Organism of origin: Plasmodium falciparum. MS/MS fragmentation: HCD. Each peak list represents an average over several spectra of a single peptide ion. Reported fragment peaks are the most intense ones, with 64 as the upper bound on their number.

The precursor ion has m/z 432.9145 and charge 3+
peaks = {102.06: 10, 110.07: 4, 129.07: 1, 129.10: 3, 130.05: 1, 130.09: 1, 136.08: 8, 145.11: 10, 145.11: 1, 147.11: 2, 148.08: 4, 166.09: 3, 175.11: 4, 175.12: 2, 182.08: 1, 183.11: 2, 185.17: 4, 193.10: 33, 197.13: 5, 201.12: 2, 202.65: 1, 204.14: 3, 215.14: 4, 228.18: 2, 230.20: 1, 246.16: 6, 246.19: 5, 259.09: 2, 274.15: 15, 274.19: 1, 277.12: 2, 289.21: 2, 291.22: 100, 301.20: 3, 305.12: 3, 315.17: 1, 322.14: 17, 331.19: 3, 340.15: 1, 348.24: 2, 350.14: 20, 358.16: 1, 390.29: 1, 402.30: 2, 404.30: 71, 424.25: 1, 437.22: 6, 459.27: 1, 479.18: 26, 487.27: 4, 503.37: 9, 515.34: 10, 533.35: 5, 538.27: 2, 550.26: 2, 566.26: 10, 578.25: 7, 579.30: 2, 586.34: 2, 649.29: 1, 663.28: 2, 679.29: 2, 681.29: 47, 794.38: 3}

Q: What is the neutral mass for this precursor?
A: Neutral mass: 1295.722 Da; formula: (m/z − 1.00728) × 3.

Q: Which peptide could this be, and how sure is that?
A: (+144.10)-EYEDIVLK(+144.10) - 0.99

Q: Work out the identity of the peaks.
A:
102.06 → immonium E
136.08 → immonium Y
145.11 → tag ion
202.65 → y_2^2
246.16 → a_1
274.15 → b_1
274.19 → y_1-NH3
291.22 → y_1
340.15 → int. EDI-H2O
358.16 → int. EDI
404.30 → y_2
437.22 → b_2
503.37 → y_3
538.27 → a_3
566.26 → b_3
663.28 → b_4-H2O
681.29 → b_4
794.38 → b_5